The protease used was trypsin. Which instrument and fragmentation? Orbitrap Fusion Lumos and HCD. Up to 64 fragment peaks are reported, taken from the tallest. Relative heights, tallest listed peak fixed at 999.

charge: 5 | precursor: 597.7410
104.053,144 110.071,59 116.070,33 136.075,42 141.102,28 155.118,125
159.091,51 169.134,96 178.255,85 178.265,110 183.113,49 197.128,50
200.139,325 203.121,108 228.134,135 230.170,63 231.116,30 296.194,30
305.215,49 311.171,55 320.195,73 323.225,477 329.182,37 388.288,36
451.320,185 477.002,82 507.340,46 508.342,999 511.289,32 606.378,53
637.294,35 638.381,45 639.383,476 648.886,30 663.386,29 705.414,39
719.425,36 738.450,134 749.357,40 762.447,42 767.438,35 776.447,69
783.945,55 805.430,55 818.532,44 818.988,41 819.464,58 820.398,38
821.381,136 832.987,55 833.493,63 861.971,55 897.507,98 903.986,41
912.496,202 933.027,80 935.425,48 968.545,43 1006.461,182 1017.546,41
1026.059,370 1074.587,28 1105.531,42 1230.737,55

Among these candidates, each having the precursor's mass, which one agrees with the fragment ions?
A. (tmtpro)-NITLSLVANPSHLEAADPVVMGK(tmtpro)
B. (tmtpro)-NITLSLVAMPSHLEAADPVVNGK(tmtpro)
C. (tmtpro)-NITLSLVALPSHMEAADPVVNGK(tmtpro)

Option A, (tmtpro)-NITLSLVANPSHLEAADPVVMGK(tmtpro). Matched b and y fragment ions: 13 for A, 3 for B and 3 for C.

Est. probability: 99%
Peaks accounted for:
508.342,y2+
639.383,y3+
1026.059,b17++
451.320,y1+
104.053,M immonium
738.450,y4+
203.121,internal VM-CO
897.507,b14++
169.134,internal PV-CO
933.027,b15++
320.195,y3++
776.447,b12++
833.493,b13++ iso1
110.071,H immonium
1230.737,b9+
832.987,b13++
197.128,internal PV
305.215,whole tag
968.545,b16++
1017.546,b17-NH3++
767.438,b12-H2O++
231.116,internal VM
296.194,internal PVV
1074.587,b18++